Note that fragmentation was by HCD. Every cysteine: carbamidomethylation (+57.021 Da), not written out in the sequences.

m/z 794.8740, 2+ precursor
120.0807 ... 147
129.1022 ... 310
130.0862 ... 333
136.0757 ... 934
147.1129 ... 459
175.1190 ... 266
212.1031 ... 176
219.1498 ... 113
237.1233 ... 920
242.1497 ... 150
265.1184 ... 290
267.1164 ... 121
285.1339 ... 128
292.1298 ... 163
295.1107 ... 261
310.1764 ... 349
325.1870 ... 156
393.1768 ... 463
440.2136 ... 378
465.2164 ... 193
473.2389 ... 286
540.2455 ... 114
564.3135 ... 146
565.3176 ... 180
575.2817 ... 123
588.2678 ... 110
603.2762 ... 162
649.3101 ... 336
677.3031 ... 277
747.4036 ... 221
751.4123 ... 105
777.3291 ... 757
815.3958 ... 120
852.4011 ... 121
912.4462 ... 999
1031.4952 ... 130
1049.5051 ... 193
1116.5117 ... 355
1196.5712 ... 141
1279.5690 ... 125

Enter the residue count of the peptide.
12 amino acid residues.

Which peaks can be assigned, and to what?
912.4462 -> y7 | 136.0757 -> immonium Y | 237.1233 -> a2 | 393.1768 -> b3 | 147.1129 -> y1 | 440.2136 -> int(PNLD) | 1116.5117 -> b9 | 310.1764 -> y2 | 649.3101 -> a5 | 130.0862 -> y1-17 | 129.1022 -> y1-18 | 265.1184 -> b2 | 473.2389 -> y3 | 677.3031 -> b5 | 1049.5051 -> y8 | 212.1031 -> int(PN) | 292.1298 -> int(YQ) | 603.2762 -> int(PNLDY) | 325.1870 -> int(PNL) | 120.0807 -> immonium F | 1196.5712 -> y9 | 1031.4952 -> y8-18 | 285.1339 -> int(FH) | 1279.5690 -> b10 | 815.3958 -> y6 | 540.2455 -> b4 | 588.2678 -> y4

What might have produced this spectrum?
#1 TYQFHPNLDYYK 99%

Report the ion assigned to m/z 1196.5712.
Assignment for m/z 1196.5712: y9, i.e. the last 9 residues (FHPNLDYYK), charge 1+.

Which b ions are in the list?
b2, b3, b4, b5, b9 and b10.